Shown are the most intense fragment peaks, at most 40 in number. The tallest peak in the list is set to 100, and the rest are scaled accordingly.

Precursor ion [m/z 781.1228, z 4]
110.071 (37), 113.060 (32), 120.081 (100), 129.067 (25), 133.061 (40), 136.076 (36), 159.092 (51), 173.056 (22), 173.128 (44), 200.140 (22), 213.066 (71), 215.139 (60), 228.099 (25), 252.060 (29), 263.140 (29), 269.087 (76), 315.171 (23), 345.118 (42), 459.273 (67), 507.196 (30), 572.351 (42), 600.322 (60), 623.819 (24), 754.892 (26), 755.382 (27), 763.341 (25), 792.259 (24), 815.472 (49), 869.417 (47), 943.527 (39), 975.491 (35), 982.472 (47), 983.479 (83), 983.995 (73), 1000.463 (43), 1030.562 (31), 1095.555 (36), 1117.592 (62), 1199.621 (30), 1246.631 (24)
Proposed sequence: EIETYHNLLEGGQEDFESSGAGK[+58.0055]IGLGGR 0.40
Neutral mass: 3120.462 Da
Peaks accounted for: {"572.351": "y6+", "815.472": "y8+ +GK[+58.0055]", "943.527": "y10+ +GA", "1030.562": "y11+ +S", "1117.592": "y12+ +S", "1246.631": "y13+ +E", "623.819": "y13++", "1000.463": "b8+", "1095.555": "b9-H2O+", "215.139": "a2+", "129.067": "internal-GA", "110.071": "imm. H", "120.081": "imm. F", "136.076": "imm. Y"}

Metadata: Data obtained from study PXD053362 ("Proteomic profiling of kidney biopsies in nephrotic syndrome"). This one is from Homo sapiens. Sample details: material: laser-microdissected kidney biopsy tissue (FFPE); clinical group: idiopathic nephrotic syndrome. Peptides were produced with trypsin as the protease. Fragmentation by HCD; spectra measured on Orbitrap Exploris 480.